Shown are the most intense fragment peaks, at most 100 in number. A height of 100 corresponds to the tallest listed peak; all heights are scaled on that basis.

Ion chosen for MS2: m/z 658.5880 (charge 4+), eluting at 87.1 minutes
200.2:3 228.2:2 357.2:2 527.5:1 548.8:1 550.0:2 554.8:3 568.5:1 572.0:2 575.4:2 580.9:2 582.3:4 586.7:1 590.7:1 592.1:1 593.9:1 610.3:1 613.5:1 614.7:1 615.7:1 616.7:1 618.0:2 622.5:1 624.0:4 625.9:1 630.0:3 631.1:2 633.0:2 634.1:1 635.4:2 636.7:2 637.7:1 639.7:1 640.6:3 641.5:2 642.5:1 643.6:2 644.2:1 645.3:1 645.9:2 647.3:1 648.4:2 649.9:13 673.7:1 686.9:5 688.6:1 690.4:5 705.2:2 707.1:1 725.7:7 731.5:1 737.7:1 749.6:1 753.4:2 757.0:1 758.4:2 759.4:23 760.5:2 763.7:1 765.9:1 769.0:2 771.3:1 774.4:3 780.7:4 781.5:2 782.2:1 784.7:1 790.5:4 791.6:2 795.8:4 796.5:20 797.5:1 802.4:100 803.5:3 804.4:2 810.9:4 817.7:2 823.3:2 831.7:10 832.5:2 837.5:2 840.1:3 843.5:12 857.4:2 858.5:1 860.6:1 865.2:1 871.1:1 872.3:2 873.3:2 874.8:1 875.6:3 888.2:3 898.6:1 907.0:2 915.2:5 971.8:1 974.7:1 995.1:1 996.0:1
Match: NLETGKVDITSQNHGYAIDIDSLK
ID confidence: 0.99
Runners-up: nothing close
Formula: C113H183N31O41 | Mass error: +1.6 ppm | Explained intensity: 47% | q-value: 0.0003 | Protein match: Carbamoyl phosphate synthase small chain (carA, P63729) | Position in protein: 278-301 | Organism: Staphylococcus aureus | Stretches of unproven order: N1-L2, T4-D8, T10-A17, D19-K24
Peaks accounted for: {"802.4": "y22(3+)", "759.4": "y21(3+)", "796.5": "y22-H2O(3+) or y22-NH3(3+)", "831.7": "y15(2+)", "915.2": "b17(2+)", "690.4": "y6", "888.2": "y16(2+)", "200.2": "a2", "228.2": "b2"}

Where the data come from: Biological source: Staphylococcus aureus subsp. aureus str. Newman. Conditions of this sample: strain: Newman; material: cells; medium: chemically defined medium without methionine; treatment: methionine addition after methionine deprivation; dose: 10 mM methionine; time: 60 min after methionine addition; method: Orbitrap Elite, label-free. The protease used was trypsin. The peptide ions were fragmented by CID. Fragment m/z values are accurate only to about 0.5.